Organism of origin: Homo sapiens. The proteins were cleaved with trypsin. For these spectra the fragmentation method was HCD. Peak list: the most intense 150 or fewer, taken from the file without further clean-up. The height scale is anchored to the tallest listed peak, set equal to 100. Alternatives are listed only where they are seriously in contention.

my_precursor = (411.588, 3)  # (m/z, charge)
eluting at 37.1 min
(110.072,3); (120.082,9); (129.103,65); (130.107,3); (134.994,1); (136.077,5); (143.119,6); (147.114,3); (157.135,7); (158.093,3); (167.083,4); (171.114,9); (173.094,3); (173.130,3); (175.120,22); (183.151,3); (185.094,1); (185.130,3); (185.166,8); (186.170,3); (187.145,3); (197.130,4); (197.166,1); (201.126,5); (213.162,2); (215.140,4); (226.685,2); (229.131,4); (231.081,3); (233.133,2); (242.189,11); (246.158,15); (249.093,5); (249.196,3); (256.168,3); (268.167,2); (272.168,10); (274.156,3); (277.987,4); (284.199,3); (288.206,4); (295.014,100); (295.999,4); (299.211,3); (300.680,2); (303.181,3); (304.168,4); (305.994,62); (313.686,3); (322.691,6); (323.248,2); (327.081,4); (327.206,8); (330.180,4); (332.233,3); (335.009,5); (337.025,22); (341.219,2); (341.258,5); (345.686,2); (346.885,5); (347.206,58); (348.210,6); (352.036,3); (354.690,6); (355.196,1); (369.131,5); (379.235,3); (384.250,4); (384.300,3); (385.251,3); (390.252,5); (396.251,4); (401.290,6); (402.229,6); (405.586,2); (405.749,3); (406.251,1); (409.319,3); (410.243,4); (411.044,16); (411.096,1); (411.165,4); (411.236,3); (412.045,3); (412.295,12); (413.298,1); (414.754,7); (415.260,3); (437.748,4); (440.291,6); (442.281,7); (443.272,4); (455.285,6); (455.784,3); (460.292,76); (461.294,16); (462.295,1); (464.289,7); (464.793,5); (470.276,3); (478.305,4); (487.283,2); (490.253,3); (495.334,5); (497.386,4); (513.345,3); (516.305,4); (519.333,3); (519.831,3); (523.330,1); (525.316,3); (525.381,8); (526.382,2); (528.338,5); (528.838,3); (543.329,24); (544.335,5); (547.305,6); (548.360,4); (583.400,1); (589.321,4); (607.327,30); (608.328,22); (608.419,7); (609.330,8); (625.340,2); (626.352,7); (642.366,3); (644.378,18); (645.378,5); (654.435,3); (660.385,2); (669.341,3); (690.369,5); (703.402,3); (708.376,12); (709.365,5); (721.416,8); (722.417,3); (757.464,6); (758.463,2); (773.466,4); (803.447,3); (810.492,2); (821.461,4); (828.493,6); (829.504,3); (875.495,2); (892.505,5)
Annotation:
158.09 y1-NH3
175.12 y1
229.13 y2-NH3
242.19 b2
246.16 y2
272.17 y5-CH4SO++
284.20 int VAI
299.21 int KVA
304.17 y5++
322.69 y6-CH4SO++
323.25 b3-H2O
330.18 y3-NH3
341.26 b3
345.69 y6-H2O++
347.21 y3
348.21 y3 M+1
354.69 y6++
385.25 int VAIT
390.25 precursor-CH4SO+++
402.23 y7-H2O++
405.59 precursor-H2O+++
412.30 int KVAI
413.30 int KVAI M+1
437.75 y8-H2O++
442.28 y4-H2O
460.29 y4
461.29 y4 M+1
462.30 y4 M+2
487.28 y9-H2O++
497.39 a5
525.38 b5
526.38 b5 M+1
543.33 y5-CH4SO
544.34 y5-CH4SO M+1
589.32 y5-H2O
607.33 y5
608.33 y5 M+1
608.42 b6-H2O
609.33 y5 M+2
644.38 y6-CH4SO
645.38 y6-CH4SO M+1
690.37 y6-H2O
708.38 y6
757.46 y7-CH4SO
758.46 y7-CH4SO M+1
773.47 b7
803.45 y7-H2O
821.46 y7
892.51 y8
Possible identities:
* LKVAITM(+15.99)LTAR [98%]
Mods: oxidation on M7
Molecular formula: C54H101N15O15S
Bond coverage: 9 of 10
Observed mass: 1231.742 Da